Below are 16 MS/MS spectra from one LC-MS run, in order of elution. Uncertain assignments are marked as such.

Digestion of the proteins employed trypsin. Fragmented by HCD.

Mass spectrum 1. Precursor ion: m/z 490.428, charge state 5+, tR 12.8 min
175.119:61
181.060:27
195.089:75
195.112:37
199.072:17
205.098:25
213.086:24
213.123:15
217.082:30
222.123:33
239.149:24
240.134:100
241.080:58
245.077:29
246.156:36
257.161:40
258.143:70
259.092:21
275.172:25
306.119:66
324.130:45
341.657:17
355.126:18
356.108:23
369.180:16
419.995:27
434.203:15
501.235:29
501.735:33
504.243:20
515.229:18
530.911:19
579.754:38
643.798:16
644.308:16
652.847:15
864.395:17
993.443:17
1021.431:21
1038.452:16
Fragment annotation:
195.089	b2
257.161	y2-H2O
258.143	y2-NH3
275.172	y2
306.119	b3-H2O
324.130	b3
341.657	b5²⁺
515.229	b8²⁺
579.754	b9²⁺
643.798	b10²⁺
Interpretation: HGEW[Oxidation]RPSYEKQEDEEEKQK, 0.35; alternatively something else, 0.65

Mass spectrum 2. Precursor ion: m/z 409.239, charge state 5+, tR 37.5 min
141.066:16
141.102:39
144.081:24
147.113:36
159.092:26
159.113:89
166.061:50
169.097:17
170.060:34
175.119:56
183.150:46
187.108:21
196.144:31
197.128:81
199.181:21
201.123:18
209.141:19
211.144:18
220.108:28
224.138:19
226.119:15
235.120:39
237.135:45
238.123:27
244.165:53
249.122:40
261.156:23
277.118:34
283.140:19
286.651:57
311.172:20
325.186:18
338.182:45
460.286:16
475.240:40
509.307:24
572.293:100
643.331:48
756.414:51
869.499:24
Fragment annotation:
175.119	y1
224.138	b2-H2O
238.123	y3²⁺
286.651	y4²⁺
311.172	b3-H2O
325.186	internal PIN
338.182	y2
475.240	y3
509.307	b5-H2O
572.293	y4
643.331	y5
756.414	y6
869.499	y7
Interpretation: QLSVVHPINK[Carbamidomethyl]LLAPHYR, 0.25; alternatively QLSVVH[Carbamidomethyl]PINKLLAPHYR, 0.15; alternatively something else, 0.60

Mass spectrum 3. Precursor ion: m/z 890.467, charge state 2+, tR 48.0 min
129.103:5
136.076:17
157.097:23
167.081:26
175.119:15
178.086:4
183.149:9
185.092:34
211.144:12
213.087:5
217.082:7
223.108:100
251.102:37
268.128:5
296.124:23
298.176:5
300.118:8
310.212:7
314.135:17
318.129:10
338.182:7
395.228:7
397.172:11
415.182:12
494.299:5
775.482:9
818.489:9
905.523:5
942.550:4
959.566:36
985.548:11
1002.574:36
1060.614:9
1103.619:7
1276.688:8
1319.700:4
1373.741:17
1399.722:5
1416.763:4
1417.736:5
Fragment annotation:
136.076	immonium Y
157.097	internal PS-CO
167.081	internal PS-H2O
175.119	y1
183.149	internal LP-CO
185.092	internal PS
211.144	internal LP
217.082	internal SE
223.108	a2
251.102	b2
296.124	internal PSE-H2O
298.176	internal LPS
300.118	internal SET-H2O
310.212	internal PLV
314.135	internal PSE
318.129	internal SET
338.182	y2
395.228	internal PSPL
415.182	internal PSET
494.299	internal PSPLV
818.489	y6
905.523	y7
985.548	y8-NH3
1002.574	y8
1103.619	y9
1319.700	y11
1399.722	y12-NH3
Interpretation: SYLPSETPSPLVK[Carbamyl]YR, 0.85; alternatively something else, 0.15

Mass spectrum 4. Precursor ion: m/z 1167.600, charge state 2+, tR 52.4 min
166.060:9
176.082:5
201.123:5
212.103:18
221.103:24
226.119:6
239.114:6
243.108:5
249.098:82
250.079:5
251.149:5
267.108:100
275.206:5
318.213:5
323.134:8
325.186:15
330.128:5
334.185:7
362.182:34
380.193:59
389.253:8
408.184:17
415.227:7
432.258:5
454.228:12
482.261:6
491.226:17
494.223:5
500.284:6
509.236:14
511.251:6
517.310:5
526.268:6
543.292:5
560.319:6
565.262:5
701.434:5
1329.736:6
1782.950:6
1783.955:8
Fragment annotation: nothing assigned
Interpretation: no reliable match

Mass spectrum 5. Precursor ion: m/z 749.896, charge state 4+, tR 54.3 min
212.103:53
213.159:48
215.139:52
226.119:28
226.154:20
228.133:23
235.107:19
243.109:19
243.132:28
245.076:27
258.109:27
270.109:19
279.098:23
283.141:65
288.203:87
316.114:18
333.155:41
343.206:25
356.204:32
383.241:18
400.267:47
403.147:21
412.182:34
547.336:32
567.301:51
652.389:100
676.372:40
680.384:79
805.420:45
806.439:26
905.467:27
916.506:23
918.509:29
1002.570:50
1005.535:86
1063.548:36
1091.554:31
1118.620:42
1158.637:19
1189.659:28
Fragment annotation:
283.141	internal PGQ
316.114	internal DEA
356.204	b3
383.241	y3-NH3
400.267	y3
403.147	internal SDEA
412.182	internal PGQE
547.336	y4
567.301	b5
652.389	a6
676.372	y5
680.384	b6
805.420	y6
918.509	y7
1005.535	y8
1091.554	b10
1118.620	y9
1189.659	y10
Interpretation: AQRPNIPGQELGITSDEALSLEEFPKR selected as M+1, 0.90

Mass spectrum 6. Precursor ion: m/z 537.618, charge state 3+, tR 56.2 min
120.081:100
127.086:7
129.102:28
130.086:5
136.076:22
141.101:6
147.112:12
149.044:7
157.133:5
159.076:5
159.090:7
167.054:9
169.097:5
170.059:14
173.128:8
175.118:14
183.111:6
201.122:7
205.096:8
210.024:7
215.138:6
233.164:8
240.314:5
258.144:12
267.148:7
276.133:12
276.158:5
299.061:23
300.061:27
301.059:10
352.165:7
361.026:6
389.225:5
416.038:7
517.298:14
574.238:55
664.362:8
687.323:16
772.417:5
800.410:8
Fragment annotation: nothing assigned
Interpretation: none found

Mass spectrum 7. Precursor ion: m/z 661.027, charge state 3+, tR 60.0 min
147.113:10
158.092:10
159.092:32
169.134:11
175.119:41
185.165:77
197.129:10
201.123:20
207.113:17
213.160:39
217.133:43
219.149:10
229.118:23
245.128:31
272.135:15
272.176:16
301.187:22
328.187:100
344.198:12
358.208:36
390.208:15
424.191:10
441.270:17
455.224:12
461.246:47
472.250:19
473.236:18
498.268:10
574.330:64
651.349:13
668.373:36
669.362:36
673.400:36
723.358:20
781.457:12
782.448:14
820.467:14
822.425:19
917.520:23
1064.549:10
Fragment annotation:
158.092	y1-NH3
159.092	immonium W
175.119	y1
272.135	y2-NH3
272.176	a2
344.198	internal PFV
390.208	y3
424.191	internal NTHA
461.246	y4
473.236	internal EPFV
574.330	y5
673.400	y6
723.358	b6
820.467	y7
822.425	b7
917.520	y8
1064.549	b9
Interpretation: WLNTHAVIEPFVIATNR, 0.99

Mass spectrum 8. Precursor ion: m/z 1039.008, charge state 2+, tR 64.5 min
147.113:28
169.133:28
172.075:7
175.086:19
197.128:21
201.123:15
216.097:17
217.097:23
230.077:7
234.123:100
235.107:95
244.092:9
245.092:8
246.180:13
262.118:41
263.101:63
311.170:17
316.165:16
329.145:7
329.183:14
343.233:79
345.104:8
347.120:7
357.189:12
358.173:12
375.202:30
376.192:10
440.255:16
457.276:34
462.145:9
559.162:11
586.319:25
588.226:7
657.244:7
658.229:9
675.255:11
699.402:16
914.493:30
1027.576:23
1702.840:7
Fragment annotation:
147.113	y1
169.133	internal PV-CO
197.128	internal PV
201.123	internal LS
216.097	internal SQ
234.123	a2
244.092	internal EN
245.092	b2-NH3
246.180	y2
262.118	b2
311.170	internal NPV
329.183	internal ISQ
343.233	y3
347.120	internal SGSD
357.189	b3-H2O
358.173	b3-NH3
375.202	b3
457.276	y4
586.319	y5
699.402	y6
914.493	y8
1027.576	y9
Interpretation: NFLSGSDDN[Deamidated]VISQIENPVK, 0.85; alternatively something else, 0.15

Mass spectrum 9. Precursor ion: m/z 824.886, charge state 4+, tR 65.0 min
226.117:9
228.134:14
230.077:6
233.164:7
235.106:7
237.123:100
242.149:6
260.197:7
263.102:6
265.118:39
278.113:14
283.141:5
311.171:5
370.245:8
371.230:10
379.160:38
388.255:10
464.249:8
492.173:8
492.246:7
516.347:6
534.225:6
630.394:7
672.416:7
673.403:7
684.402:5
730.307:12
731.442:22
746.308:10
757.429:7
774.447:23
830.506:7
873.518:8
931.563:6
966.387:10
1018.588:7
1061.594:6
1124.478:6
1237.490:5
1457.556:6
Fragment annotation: nothing assigned
Interpretation: unidentified

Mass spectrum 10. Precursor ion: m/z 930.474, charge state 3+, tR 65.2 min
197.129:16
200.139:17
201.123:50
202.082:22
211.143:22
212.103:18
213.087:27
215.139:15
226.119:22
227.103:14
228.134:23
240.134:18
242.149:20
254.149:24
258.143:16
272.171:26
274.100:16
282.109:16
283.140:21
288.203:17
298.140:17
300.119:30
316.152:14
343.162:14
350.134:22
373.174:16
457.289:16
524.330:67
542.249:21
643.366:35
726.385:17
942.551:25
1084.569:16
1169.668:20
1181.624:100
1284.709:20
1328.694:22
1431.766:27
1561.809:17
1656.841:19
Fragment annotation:
201.123	b2
240.134	internal SAV-H2O
258.143	internal SAV
272.171	y2
282.109	internal PDS-H2O
298.140	b3-H2O
300.119	internal PDS
316.152	b3
343.162	internal DNL
457.289	y4
542.249	internal PDSLE
643.366	y5
942.551	y8
1169.668	y10
1284.709	y11
1431.766	y12
Interpretation: ISDENSAVPDSLEFDNLSLVWGKPR selected as M+1, 0.85; alternatively something else, 0.15
Another precursor seems to contribute: VTDGIYEGIAIGGDVFPGSTLSDHVLR, charge 3, m/z 930.14; its peaks: y2 288.203, b4 373.174, y4 524.330, y6 726.385, y10 1084.569, y11 1181.624, y12 1328.694, y16 1656.841

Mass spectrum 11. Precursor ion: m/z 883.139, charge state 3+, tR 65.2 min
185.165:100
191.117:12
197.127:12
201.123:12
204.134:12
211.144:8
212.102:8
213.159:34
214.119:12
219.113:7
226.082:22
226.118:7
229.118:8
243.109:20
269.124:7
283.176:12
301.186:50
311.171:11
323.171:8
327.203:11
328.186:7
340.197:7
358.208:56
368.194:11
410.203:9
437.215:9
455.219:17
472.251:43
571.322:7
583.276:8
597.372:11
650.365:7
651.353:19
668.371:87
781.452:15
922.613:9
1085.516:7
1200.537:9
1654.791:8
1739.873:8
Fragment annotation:
185.165	a2
197.127	internal PV
201.123	internal DL-CO
204.134	y2
211.144	internal IP
212.102	internal GPG
213.159	b2
214.119	internal VN
229.118	internal DL
243.109	internal NQ
269.124	internal NGP
283.176	y3-H2O
301.186	y3
311.171	internal PVN
327.203	b3
328.186	internal LVD
340.197	y4-H2O
358.208	y4
368.194	internal PVNG
472.251	y5
571.322	y6
668.371	y7
781.452	y8
1654.791	b14
Interpretation: LVNQDDEEDLRLVDLVIPVNGPGK, 0.90

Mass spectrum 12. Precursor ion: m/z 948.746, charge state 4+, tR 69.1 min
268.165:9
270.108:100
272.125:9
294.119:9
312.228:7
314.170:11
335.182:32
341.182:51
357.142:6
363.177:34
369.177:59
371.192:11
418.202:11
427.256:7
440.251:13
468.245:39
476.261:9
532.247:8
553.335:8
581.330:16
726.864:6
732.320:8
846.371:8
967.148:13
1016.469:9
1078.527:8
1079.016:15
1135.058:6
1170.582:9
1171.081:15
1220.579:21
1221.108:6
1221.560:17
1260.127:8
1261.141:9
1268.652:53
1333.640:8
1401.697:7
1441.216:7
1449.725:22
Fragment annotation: nothing assigned
Interpretation: no reliable match

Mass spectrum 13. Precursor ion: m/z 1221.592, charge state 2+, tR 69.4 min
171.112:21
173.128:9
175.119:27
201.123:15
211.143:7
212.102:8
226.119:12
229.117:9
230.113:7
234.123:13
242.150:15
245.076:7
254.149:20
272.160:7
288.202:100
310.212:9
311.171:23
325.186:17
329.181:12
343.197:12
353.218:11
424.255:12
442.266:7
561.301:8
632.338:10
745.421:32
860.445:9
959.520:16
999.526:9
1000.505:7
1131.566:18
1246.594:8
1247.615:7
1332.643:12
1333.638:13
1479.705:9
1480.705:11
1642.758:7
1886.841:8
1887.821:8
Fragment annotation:
171.112	b2
173.128	internal SL-CO
175.119	y1
201.123	internal SL
212.102	internal AAS-H2O
229.117	internal ID
230.113	internal AAS
242.150	b3
245.076	internal DE
254.149	internal ASL-H2O
272.160	internal ASL
288.202	y2
311.171	b4-H2O
329.181	b4
343.197	internal LAAS
424.255	b5-H2O
442.266	b5
561.301	y5
632.338	y6
745.421	y7
860.445	y8
959.520	y9
1131.566	y11
1246.594	y12
1333.638	y13
1480.705	y14
1887.821	y17
Interpretation: AVASLIDEYFSN[Deamidated]GDVDLAASDLR, 0.45; alternatively AVASLIDEYFSNGDVDLAASDLR selected as M+1, 0.45

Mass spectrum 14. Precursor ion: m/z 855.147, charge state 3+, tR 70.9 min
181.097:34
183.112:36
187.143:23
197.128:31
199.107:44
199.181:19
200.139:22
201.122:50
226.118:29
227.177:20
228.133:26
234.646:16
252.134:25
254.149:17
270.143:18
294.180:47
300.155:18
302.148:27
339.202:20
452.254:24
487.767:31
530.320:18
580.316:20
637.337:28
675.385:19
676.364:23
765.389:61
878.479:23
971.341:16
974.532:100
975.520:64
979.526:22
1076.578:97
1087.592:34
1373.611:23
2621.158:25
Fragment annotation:
181.097	internal PT-H2O
183.112	y3²⁺
199.107	internal PT
199.181	internal II-CO
200.139	a2
201.122	internal IS
227.177	internal II
228.133	b2
294.180	y2
300.155	internal LEG
339.202	b3-NH3
452.254	y4
487.767	b9²⁺
580.316	y5
637.337	y6
675.385	b6
765.389	y8
878.479	y9
974.532	b9
979.526	y10
1076.578	y11
Interpretation: [Carbamidomethyl]-LGKATFLEGIISSLPTLGAGQSAFK, 0.50; alternatively LGK[Carbamidomethyl]ATFLEGIISSLPTLGAGQSAFK, 0.20; alternatively something else, 0.30

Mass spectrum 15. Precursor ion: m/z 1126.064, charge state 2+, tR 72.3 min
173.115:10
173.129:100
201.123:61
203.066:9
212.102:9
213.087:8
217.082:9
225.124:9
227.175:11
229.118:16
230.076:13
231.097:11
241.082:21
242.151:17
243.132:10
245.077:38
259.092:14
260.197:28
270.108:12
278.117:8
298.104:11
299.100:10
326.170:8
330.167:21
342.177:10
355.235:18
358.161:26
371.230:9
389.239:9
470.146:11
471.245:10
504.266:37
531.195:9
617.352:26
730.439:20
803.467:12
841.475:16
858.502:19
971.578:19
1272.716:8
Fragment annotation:
173.129	a2
201.123	b2
203.066	internal DS
217.082	internal DE-CO
225.124	internal IE-H2O
227.175	internal LI
229.118	internal ID
230.076	internal GGD
231.097	internal EE-CO
241.082	internal EE-H2O
242.151	internal IQ
243.132	internal IE
245.077	internal DE
259.092	internal EE
260.197	y2
330.167	b3
342.177	internal NNL
355.235	internal LIQ
358.161	internal IDE
371.230	y3-H2O
389.239	y3
471.245	internal LIDE
504.266	y4
617.352	y5
730.439	y6
841.475	y7-NH3
858.502	y7
971.578	y8
Interpretation: SIEEGGDSYNNLIQLIDELK selected as M+1, 0.90

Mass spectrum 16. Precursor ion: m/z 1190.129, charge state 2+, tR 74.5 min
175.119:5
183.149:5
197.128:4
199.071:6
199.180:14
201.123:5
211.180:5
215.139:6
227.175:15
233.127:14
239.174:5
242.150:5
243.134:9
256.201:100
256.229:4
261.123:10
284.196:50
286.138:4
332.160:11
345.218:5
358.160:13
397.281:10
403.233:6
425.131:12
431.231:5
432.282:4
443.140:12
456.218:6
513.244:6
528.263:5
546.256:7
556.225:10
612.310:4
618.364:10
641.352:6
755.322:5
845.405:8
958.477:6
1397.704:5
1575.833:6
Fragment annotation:
199.180	internal LI-CO
215.139	internal IE-CO
227.175	internal LI
233.127	internal YP-CO
243.134	internal IE
256.201	a2
261.123	internal YP
284.196	b2
286.138	internal AVD
332.160	internal PYA
358.160	internal IED
397.281	b3
431.231	internal PYAV
432.282	y4
546.256	internal PYAVD
618.364	y5
641.352	b5
1575.833	y14
Interpretation: [Carbamidomethyl]-LLIEDYPYAVDGLEIWTAIK, 0.35; alternatively something else, 0.65